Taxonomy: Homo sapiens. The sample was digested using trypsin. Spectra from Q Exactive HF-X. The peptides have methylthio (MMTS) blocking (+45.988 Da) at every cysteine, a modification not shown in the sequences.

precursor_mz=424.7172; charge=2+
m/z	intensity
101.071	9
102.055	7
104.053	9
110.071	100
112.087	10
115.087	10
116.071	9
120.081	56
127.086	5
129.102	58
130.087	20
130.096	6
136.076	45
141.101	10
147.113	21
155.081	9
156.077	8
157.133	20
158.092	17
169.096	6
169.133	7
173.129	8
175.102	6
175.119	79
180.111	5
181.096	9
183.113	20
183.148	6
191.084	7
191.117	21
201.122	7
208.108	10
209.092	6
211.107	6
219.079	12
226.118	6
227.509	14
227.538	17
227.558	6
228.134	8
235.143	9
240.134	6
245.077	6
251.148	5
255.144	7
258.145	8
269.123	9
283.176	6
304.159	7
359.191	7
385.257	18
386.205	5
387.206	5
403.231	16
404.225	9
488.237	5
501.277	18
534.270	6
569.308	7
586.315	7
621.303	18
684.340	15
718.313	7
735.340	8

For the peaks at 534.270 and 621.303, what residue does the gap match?
It works out to 87.033, which fits serine (S) (residue mass 87.032).

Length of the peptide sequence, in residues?
It has 7 residues.

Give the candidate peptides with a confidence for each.
LNSMVER
Estimated confidence: 99%

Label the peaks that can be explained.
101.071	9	unknown
102.055	7	immonium E
104.053	9	immonium M
110.071	100	unknown
112.087	10	immonium R-NH3
115.087	10	unknown
116.071	9	unknown
120.081	56	unknown
127.086	5	unknown
129.102	58	unknown
130.087	20	unknown
130.096	6	unknown
136.076	45	unknown
141.101	10	unknown
147.113	21	unknown
155.081	9	unknown
156.077	8	unknown
157.133	20	unknown
158.092	17	y1-NH3+
169.096	6	unknown
169.133	7	unknown
173.129	8	unknown
175.102	6	unknown
175.119	79	y1+
180.111	5	unknown
181.096	9	unknown
183.113	20	unknown
183.148	6	unknown
191.084	7	unknown
191.117	21	unknown
201.122	7	unknown
208.108	10	unknown
209.092	6	unknown
211.107	6	b2-NH3+
219.079	12	unknown
226.118	6	unknown
227.509	14	unknown
227.538	17	unknown
227.558	6	unknown
228.134	8	b2+
235.143	9	unknown
240.134	6	unknown
245.077	6	unknown
251.148	5	unknown
255.144	7	unknown
258.145	8	unknown
269.123	9	unknown
283.176	6	unknown
304.159	7	y2+
359.191	7	unknown
385.257	18	unknown
386.205	5	y3-NH3+
387.206	5	unknown
403.231	16	y3+
404.225	9	unknown
488.237	5	unknown
501.277	18	unknown
534.270	6	y4+
569.308	7	unknown
586.315	7	unknown
621.303	18	y5+
684.340	15	unknown
718.313	7	y6-NH3+
735.340	8	y6+

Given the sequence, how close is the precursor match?
Using the theoretical m/z of 424.7184, one obtains an error of -2.8 ppm.

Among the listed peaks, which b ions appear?
b2.

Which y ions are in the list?
y1, y2, y3, y4, y5 and y6.

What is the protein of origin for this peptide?
TATA element modulatory factor (TMF1, P82094), residues 628 to 634.